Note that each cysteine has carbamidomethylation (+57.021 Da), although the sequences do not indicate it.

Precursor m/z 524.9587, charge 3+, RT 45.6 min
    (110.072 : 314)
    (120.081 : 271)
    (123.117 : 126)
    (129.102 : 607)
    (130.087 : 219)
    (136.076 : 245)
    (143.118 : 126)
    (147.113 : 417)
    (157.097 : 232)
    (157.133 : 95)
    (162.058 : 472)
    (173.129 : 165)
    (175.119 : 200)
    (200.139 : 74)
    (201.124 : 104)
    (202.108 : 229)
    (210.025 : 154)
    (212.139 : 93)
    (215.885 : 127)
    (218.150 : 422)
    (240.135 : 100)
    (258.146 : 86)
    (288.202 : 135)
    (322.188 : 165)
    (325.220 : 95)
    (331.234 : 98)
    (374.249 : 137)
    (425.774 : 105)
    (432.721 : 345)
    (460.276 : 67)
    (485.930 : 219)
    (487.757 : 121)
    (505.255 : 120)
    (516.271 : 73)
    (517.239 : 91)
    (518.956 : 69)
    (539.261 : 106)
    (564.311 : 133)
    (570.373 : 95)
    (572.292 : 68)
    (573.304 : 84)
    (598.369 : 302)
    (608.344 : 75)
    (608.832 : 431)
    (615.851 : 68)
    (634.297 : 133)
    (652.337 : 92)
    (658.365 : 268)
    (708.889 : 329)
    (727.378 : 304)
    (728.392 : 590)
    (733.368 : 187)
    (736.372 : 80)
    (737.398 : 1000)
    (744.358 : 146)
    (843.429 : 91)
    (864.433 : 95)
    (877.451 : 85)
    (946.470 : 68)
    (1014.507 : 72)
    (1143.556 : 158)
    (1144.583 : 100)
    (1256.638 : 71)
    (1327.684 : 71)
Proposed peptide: VGTVTREQLEEIAK [very strong]
Mods: none; Formula: C67H117N19O24; Calculated mass: 1571.8519 Da; Mass error: +1.5 ppm; Explained intensity: 43%; Backbone bonds with an ion: 8 of 13
What each peak is:
    (110.072 : 314) none
    (120.081 : 271) none
    (123.117 : 126) none
    (129.102 : 607) a2
    (130.087 : 219) y1-NH3
    (136.076 : 245) none
    (143.118 : 126) none
    (147.113 : 417) y1
    (157.097 : 232) b2
    (157.133 : 95) none
    (162.058 : 472) none
    (173.129 : 165) none
    (175.119 : 200) none
    (200.139 : 74) y2-H2O
    (201.124 : 104) y2-NH3
    (202.108 : 229) none
    (210.025 : 154) none
    (212.139 : 93) none
    (215.885 : 127) none
    (218.150 : 422) y2
    (240.135 : 100) b3-H2O
    (258.146 : 86) b3
    (288.202 : 135) none
    (322.188 : 165) none
    (325.220 : 95) none
    (331.234 : 98) y3
    (374.249 : 137) none
    (425.774 : 105) none
    (432.721 : 345) none
    (460.276 : 67) y4
    (485.930 : 219) none
    (487.757 : 121) none
    (505.255 : 120) none
    (516.271 : 73) none
    (517.239 : 91) none
    (518.956 : 69) prec-H2O+++
    (539.261 : 106) none
    (564.311 : 133) none
    (570.373 : 95) none
    (572.292 : 68) y5-NH3
    (573.304 : 84) none
    (598.369 : 302) none
    (608.344 : 75) none
    (608.832 : 431) y10++
    (615.851 : 68) none
    (634.297 : 133) none
    (652.337 : 92) none
    (658.365 : 268) y11++
    (708.889 : 329) y12++
    (727.378 : 304) none
    (728.392 : 590) y13-H2O++
    (733.368 : 187) none
    (736.372 : 80) none
    (737.398 : 1000) y13++
    (744.358 : 146) none
    (843.429 : 91) none
    (864.433 : 95) none
    (877.451 : 85) none
    (946.470 : 68) none
    (1014.507 : 72) none
    (1143.556 : 158) none
    (1144.583 : 100) none
    (1256.638 : 71) none
    (1327.684 : 71) none

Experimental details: Peptides were produced with trypsin as the protease. Peptides were fragmented with HCD and the spectra were recorded on Q Exactive HF-X.